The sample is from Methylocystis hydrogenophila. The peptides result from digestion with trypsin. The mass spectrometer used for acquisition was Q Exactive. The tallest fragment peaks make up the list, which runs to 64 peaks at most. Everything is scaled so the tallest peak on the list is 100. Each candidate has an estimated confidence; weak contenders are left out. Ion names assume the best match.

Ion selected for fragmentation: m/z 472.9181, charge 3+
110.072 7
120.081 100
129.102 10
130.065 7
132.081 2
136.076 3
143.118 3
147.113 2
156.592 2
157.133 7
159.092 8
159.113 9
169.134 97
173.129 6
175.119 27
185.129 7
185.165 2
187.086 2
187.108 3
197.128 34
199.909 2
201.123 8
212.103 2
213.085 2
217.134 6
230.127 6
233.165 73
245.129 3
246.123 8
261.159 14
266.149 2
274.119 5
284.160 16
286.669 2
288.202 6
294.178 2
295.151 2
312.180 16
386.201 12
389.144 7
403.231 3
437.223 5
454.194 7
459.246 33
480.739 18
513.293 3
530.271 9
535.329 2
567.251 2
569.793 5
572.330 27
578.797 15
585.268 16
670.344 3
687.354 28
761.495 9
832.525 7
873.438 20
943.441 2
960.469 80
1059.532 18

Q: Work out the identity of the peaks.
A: 175.12: y_1 +R, 312.18: y_2 +H, 156.59: y_2^2, 459.25: y_3 +F, 230.13: y_3^2, 572.33: y_4 +I, 286.67: y_4^2, 687.35: y_5 +D, 873.44: y_6 +W, 437.22: y_6^2, 960.47: y_7 +S, 480.74: y_7^2, 1059.53: y_8 +V, 530.27: y_8^2, 578.80: y_9^2 +P, 386.20: y_9^3, 261.16: b_2 +IF, 295.15: y_2-NH3, 943.44: y_7-NH3, 569.79: y_9-H2O^2, 233.17: a_2, 159.11: internal VS-CO, 169.13: internal PV-CO, 187.11: internal VS, 197.13: internal PV, 217.13: internal FP-CO, 245.13: internal FP, 246.12: internal SW-CO, 266.15: internal PVS-H2O, 274.12: internal SW, 284.16: internal PVS, 389.14: internal SWD, 585.27: internal PVSWD, 110.07: H immonium, 120.08: F immonium, 159.09: W immonium

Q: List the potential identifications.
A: IFPVSWDIFHR [secure]